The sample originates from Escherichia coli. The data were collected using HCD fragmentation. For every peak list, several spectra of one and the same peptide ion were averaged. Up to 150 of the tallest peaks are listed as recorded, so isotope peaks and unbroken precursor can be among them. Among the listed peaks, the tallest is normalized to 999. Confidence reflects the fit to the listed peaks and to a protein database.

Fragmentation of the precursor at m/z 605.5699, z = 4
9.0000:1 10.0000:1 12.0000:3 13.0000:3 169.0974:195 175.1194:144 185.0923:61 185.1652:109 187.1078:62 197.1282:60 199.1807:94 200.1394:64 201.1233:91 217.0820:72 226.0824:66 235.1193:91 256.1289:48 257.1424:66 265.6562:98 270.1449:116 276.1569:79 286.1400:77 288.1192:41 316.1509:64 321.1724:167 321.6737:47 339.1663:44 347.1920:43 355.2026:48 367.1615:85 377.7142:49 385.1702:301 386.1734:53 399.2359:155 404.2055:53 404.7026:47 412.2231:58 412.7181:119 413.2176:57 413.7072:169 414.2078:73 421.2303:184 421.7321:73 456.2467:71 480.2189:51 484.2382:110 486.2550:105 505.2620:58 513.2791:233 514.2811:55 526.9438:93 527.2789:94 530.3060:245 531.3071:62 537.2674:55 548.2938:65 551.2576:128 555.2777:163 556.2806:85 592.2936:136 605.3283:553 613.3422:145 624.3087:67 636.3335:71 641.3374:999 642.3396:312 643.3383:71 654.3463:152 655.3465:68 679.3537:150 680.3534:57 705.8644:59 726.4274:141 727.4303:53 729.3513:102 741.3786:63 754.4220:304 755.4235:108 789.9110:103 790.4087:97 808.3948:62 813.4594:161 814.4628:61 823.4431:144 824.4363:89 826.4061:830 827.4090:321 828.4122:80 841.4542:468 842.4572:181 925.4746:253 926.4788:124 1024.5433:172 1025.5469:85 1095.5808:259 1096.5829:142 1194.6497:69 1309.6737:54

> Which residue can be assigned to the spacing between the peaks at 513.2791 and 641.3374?
Peak-to-peak difference 128.0583; matches glutamine (Q), residue mass 128.0586.

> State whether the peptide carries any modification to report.
Modifications to report: none.

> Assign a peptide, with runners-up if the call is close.
#1 RLENQLSPATDVAVVPHSSAAKE - secure, 99%

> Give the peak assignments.
| m/z | ion |
|---|---|
| 169.0974 | int PA |
| 185.0923 | int SP |
| 197.1282 | int VP |
| 200.1394 | int AK |
| 201.1233 | int LS |
| 217.0820 | int TD |
| 235.1193 | int PH |
| 256.1289 | int SPA |
| 257.1424 | b4 2+ |
| 270.1449 | int PAT |
| 276.1569 | y2 |
| 286.1400 | int DVA |
| 288.1192 | int ATD |
| 316.1509 | int TDV |
| 321.1724 | b5 2+ |
| 321.6737 | b5 2+ 13C |
| 347.1920 | y3 |
| 377.7142 | b6 2+ |
| 385.1702 | int PATD |
| 386.1734 | int PATD 13C |
| 399.2359 | b3 |
| 412.2231 | b7-H2O 2+ |
| 412.7181 | b7-NH3 2+ |
| 413.2176 | b7-NH3 2+ 13C |
| 413.7072 | y8 2+ |
| 414.2078 | y8 2+ 13C |
| 421.2303 | b7 2+ |
| 421.7321 | b7 2+ 13C |
| 480.2189 | int PHSSA |
| 484.2382 | int PATDV |
| 505.2620 | y5 |
| 513.2791 | b4 |
| 514.2811 | b4 13C |
| 526.9438 | y16 3+ |
| 527.2789 | y16 3+ 13C |
| 548.2938 | y11 2+ |
| 551.2576 | int PHSSAA |
| 555.2777 | int PATDVA |
| 556.2806 | int PATDVA 13C |
| 592.2936 | y6 |
| 613.3422 | a5 |
| 624.3087 | b5-NH3 |
| 636.3335 | y19 3+ |
| 641.3374 | b5 |
| 642.3396 | b5 13C |
| 643.3383 | b5 13C2 |
| 705.8644 | y14 2+ |
| 726.4274 | a6 |
| 727.4303 | a6 13C |
| 729.3513 | y7 |
| 741.3786 | y15 2+ |
| 754.4220 | b6 |
| 755.4235 | b6 13C |
| 789.9110 | y16 2+ |
| 790.4087 | y16 2+ 13C |
| 808.3948 | y8-H2O |
| 813.4594 | a7 |
| 814.4628 | a7 13C |
| 823.4431 | b7-H2O |
| 824.4363 | b7-H2O 13C |
| 826.4061 | y8 |
| 827.4090 | y8 13C |
| 828.4122 | y8 13C2 |
| 841.4542 | b7 |
| 842.4572 | b7 13C |
| 925.4746 | y9 |
| 926.4788 | y9 13C |
| 1024.5433 | y10 |
| 1025.5469 | y10 13C |
| 1095.5808 | y11 |
| 1096.5829 | y11 13C |
| 1194.6497 | y12 |
| 1309.6737 | y13 |

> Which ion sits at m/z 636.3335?
The peak at m/z 636.3335 is the ion y19 3+, which here means the last 19 residues (QLSPATDVAVVPHSSAAKE), charge 3+.